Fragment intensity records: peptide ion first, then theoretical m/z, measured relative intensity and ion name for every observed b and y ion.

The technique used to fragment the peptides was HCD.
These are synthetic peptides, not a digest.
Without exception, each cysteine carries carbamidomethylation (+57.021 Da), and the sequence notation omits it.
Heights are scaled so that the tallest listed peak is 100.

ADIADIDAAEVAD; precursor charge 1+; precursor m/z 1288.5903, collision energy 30
187.071	4	b2+
300.155	55	b3+
371.193	26	b4+
486.219	100	b5+
599.304	34	b6+
714.330	27	b7+
785.368	38	b8+
856.405	29	b9+
985.447	12	b10+

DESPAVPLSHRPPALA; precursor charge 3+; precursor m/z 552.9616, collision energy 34
203.139	8	y2+
245.077	100	b2+
332.109	14	b3+
371.229	2	y4+
381.224	3	y7++
424.741	8	y8++
468.282	16	y5+
481.283	4	y9++
529.809	85	y10++
579.343	16	y11++
614.862	7	y12++
624.383	6	y6+
663.388	24	y13++
706.904	9	y14++
761.442	8	y7+
848.474	13	y8+
961.558	4	y9+
1058.611	49	y10+
1157.679	1	y11+

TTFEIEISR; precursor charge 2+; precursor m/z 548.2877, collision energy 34
203.103	24	b2+
262.151	8	y2+
309.184	1	y5++
350.171	2	b3+
375.235	22	y3+
479.214	4	b4+
504.278	41	y4+
617.362	72	y5+
746.404	65	y6+
893.473	100	y7+
994.520	6	y8+

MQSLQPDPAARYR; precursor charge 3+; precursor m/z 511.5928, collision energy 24
260.106	18	b2+
347.138	5	b3+
367.209	35	y6++
460.222	1	b4+
473.249	24	y8++
537.278	13	y9++
588.281	3	b5+
593.820	14	y10++
637.336	100	y11++
701.365	15	y12++
733.410	4	y6+
800.361	1	b7+

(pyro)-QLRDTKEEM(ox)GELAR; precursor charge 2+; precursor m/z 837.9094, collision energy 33
175.119	100	y1+
225.123	6	b2+
246.156	15	y2+
359.240	52	y3+
381.224	32	b3+
488.283	4	y4+
496.251	56	b4+
539.763	4	y9++
545.304	24	y5+
590.287	7	y10++
597.299	12	b5+
658.793	3	b11++
692.340	11	y6+
715.335	4	b12++
725.394	16	b6+
821.382	17	y7+
854.437	21	b7+
950.425	7	y8+
983.479	24	b8+
1130.515	3	b9+
1179.567	5	y10+
1294.594	3	y11+

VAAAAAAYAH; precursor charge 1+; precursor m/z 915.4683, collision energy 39
156.077	100	y1+
171.113	22	b2+
227.114	46	y2+
242.150	43	b3+
313.187	32	b4+
384.224	37	b5+
390.177	15	y3+
455.261	33	b6+
461.214	8	y4+
526.298	9	b7+
532.251	4	y5+
603.289	1	y6+
689.362	1	b8+

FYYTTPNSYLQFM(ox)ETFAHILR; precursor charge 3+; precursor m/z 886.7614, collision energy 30
175.119	21	y1+
288.203	22	y2+
311.139	94	b2+
401.287	16	y3+
474.202	17	b3+
538.346	25	y4+
609.383	20	y5+
640.826	11	y10++
704.856	4	y11++
756.452	17	y6+
842.929	5	y13++
857.499	25	y7+
986.542	29	y8+
991.993	100	y16++
1042.517	24	y17++
1093.041	9	y18++
1133.577	18	y9+
1174.573	12	y19++
1280.646	28	y10+
1408.704	28	y11+
1521.788	14	y12+

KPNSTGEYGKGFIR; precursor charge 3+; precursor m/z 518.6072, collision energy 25
175.119	6	y1+
226.155	6	b2+
310.698	6	y5++
339.208	12	y6++
420.740	44	y7++
492.293	41	y4+
531.764	6	b10++
564.296	3	y10++
607.812	9	y11++
620.388	6	y5+
664.833	24	y12++
677.409	12	y6+
690.351	3	b13++
713.360	100	y13++
714.342	32	b7+
877.405	6	b8+
934.427	9	b9+